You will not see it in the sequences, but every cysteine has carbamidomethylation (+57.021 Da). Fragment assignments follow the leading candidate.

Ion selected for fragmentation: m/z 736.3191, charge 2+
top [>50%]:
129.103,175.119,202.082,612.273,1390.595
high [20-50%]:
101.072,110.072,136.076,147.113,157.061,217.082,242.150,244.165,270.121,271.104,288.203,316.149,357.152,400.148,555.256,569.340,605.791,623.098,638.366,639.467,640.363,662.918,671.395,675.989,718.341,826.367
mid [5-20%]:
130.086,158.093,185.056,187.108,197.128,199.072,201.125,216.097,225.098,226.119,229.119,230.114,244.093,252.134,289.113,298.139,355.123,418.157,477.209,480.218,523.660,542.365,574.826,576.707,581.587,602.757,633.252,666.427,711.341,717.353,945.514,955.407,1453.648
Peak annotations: 110.072: immonium H, 185.056: b2-NH3, 202.082: b2, 270.121: y2, 271.104: b3-H2O, 289.113: b3, 298.139: SEV-H2O internal, 316.149: SEV internal, 357.152: y3, 400.148: b4-H2O, 418.157: b4, 555.256: y5, 612.273: y6, 711.341: y7, 826.367: y8, 955.407: y9
Best hit: SNSEVEDVGPTSHN (almost certain, 99%)
Precursor mass error: +0.9 ppm
Matched intensity: 29%
Cleavages seen: 10 of 13
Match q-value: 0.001
Protein's organism: Homo sapiens
Precursor neutral mass: 1470.624 Da
Specificity: one end was not made by the enzyme
Residues whose order the peaks leave open: S1-N2, P10-T11, H13-N14

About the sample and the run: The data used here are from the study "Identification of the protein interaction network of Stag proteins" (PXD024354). Sample species: Homo sapiens. Experimental condition: strain: HCT116 RAD21-mAID-mClover OsTIR1; material: chromatin-bound protein immunoprecipitate. Digest: trypsin. MS used: Q Exactive. Fragment m/z values are singly charged equivalents where a charge could be assigned, and as recorded otherwise.